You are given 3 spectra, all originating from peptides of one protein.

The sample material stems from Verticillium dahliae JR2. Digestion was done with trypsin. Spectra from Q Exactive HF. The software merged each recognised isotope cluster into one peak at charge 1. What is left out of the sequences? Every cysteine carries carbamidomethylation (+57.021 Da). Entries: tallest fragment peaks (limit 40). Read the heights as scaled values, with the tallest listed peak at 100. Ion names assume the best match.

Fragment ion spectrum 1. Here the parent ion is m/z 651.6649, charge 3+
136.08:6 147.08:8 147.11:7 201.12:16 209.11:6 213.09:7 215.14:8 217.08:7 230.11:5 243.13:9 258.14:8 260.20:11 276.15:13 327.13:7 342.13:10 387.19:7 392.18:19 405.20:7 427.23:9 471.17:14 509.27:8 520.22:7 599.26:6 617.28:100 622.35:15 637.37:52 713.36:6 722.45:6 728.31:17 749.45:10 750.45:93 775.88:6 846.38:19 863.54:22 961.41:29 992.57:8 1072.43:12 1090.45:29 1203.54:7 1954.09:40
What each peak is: y(1) +K at 147.11, y(2) +E at 276.15, y(3) +E at 405.20, y(4) +D at 520.22, y(5) +P at 617.28, y(7) +TQ at 846.38, y(8) +D at 961.41, y(9) +E at 1090.45, y(10) +L at 1203.54, b(5) at 427.23, b(7) +PL at 637.37, b(8) +L at 750.45, b(9) +L at 863.54, b(10) +E at 992.57, y(2)-H2O at 258.14, y(3)-H2O at 387.19, y(5)-H2O at 599.26, y(6)-NH3 at 728.31, y(9)-H2O at 1072.43, a(8) at 722.45, internal-PD at 213.09, internal-LE-CO at 215.14, internal-DT at 217.08, internal-TQ at 230.11, internal-LE at 243.13, internal-PDE at 342.13, internal-PDEE at 471.17, internal-PSGGPL at 509.27
Possible peptides:
  KPSGGPLLLEDTQPDEEK 99%

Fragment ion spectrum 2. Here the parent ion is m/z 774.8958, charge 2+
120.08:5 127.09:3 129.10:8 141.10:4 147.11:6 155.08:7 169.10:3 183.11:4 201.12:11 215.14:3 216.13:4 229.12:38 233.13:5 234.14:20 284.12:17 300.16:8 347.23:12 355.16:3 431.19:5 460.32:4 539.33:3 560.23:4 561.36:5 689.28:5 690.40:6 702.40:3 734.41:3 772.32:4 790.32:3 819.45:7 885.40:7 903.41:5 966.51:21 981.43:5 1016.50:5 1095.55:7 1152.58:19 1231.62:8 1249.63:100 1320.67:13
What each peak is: y(1) +K at 147.11, y(2) +S at 234.14, y(3) +I at 347.23, y(4) +I at 460.32, y(5) +T at 561.36, y(6) +E at 690.40, y(7) +E at 819.45, y(8) +F at 966.51, y(9) +E at 1095.55, y(10) +G at 1152.58, y(11) +P at 1249.63, y(12) +A at 1320.67, b(2) +LD at 229.12, b(3) +A at 300.16, y(1)-H2O at 129.10, y(2)-H2O at 216.13, y(11)-H2O at 1231.62, a(2) at 201.12, internal-PG-CO at 127.09, internal-AP-CO at 141.10, internal-PG at 155.08, internal-AP at 169.10, internal-TI at 215.14, internal-DAP at 284.12, internal-APGE at 355.16, internal-PGEF at 431.19, internal-PGEFE at 560.23, internal-PGEFEE at 689.28, immonium F at 120.08
Possible peptides:
  LDAPGEFEETIISK 99%

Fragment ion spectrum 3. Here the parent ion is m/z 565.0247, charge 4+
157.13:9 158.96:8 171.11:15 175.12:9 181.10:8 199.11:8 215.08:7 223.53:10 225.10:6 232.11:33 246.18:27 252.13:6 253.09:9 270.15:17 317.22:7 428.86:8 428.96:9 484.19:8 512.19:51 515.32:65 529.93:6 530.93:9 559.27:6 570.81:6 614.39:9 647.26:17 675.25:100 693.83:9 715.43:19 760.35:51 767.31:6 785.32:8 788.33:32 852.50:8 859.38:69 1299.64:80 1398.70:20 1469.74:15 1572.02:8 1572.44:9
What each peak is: y(2) +VK at 246.18, y(3) +A at 317.22, y(5) +PT at 515.32, y(6) +V at 614.39, y(7) +T at 715.43, y(8) +H at 852.50, y(12) at 1299.64, y(13) +V at 1398.70, y(14) +A at 1469.74, b(4) at 512.19, b(5) +Y at 675.25, b(6) +I at 788.33, b(7) +A at 859.38, a(2) at 232.11, a(4) at 484.19, a(5) at 647.26, a(6) at 760.35, internal-AV at 171.11, internal-PT-H2O at 181.10, internal-PT at 199.11, internal-DH-CO at 225.10, internal-PTA-H2O at 252.13, internal-DH at 253.09, internal-PTA at 270.15
Possible peptides:
  CVDHYIAVCASEHTVPTAVK 99%

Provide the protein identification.
26S proteasome regulatory subunit RPN2 (BJF96_g937, A0A2J8FT30).

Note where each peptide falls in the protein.
LDAPGEFEETIISK (92-105), CVDHYIAVCASEHTVPTAVK (106-125), KPSGGPLLLEDTQPDEEK (1023-1040).

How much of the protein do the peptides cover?
Coverage: 52 of 1153 residues, 5%.